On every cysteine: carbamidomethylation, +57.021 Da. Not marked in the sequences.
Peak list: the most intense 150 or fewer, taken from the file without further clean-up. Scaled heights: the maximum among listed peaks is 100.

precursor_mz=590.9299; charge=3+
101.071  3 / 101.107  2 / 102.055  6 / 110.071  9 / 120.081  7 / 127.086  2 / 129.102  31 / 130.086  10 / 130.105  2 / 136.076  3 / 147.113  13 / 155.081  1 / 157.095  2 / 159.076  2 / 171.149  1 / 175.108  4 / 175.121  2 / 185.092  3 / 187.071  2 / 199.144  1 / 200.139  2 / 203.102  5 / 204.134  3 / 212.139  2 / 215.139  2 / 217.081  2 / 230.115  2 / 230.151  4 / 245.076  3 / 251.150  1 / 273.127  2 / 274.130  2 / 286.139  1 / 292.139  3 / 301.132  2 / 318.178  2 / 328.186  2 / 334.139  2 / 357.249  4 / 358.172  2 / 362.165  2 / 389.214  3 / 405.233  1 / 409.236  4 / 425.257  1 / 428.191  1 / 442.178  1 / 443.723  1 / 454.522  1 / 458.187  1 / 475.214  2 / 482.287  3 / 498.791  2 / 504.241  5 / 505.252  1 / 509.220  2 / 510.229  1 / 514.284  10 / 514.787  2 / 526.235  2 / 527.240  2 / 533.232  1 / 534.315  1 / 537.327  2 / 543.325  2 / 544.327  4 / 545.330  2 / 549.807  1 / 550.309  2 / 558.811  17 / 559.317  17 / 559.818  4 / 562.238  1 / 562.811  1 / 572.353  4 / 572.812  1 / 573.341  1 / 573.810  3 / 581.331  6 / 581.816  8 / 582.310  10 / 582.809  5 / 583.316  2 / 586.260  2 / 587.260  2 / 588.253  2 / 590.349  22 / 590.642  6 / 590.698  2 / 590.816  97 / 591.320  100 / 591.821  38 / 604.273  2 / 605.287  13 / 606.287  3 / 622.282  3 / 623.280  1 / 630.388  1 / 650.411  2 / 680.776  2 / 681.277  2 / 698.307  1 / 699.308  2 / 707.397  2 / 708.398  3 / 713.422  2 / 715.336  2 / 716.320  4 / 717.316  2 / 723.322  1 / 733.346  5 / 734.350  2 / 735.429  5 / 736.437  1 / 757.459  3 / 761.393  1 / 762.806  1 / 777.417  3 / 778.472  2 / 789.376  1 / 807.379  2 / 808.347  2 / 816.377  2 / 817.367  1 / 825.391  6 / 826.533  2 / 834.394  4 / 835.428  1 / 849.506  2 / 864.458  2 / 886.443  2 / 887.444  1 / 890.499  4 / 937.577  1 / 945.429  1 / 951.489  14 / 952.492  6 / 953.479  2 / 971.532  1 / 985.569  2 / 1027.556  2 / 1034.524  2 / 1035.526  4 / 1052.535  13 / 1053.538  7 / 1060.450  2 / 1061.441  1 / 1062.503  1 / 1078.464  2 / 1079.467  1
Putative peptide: TTTGNFADETQTDANGK
Estimated confidence: 99%
Lower-ranked matches: none found
PTMs: none | Theoretical neutral mass: 1769.7704 Da | Mass error: -1.4 ppm | Cleavages seen: 13 of 16 | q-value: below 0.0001 | Observed mass: 1769.768 Da
Assignments: 147.113 = y1; 204.134 = y2; 318.178 = y3; 389.214 = y4; 504.241 = y5; 605.287 = y6; 733.346 = y7; 834.394 = y8; 1078.464 = y10; 203.102 = b2; 475.214 = b5; 622.282 = b6; 808.347 = b8; 129.102 = y1-H2O; 130.086 = y1-NH3; 715.336 = y7-H2O; 716.320 = y7-NH3; 358.172 = y7-H2O²⁺; 816.377 = y8-H2O; 817.367 = y8-NH3; 945.429 = y9-H2O; 1060.450 = y10-H2O; 185.092 = b2-H2O; 286.139 = b3-H2O; 458.187 = b5-NH3; 604.273 = b6-H2O; 175.108 = a2; 334.139 = int(FAD); 101.071 = imm Q; 101.107 = imm K; 102.055 = imm E; 120.081 = imm F; 130.105 = y1-H2O iso1; 606.287 = y6 iso1; 623.280 = b6 iso1; 734.350 = y7 iso1; 1079.467 = y10 iso1
Apparently also in the isolation window: GPHLM[Oxidation]TTAPIK (2+, m/z 591.32): 155.081 = b2; 292.139 = b3; 357.249 = y3; 777.417 = y7; 825.391 = b8; 890.499 = y8; 1027.556 = y9; 1035.526 = b10

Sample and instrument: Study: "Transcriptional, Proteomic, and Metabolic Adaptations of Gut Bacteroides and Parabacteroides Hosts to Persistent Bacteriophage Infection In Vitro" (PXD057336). Digest: trypsin. Instrument: Orbitrap Exploris 480, HCD.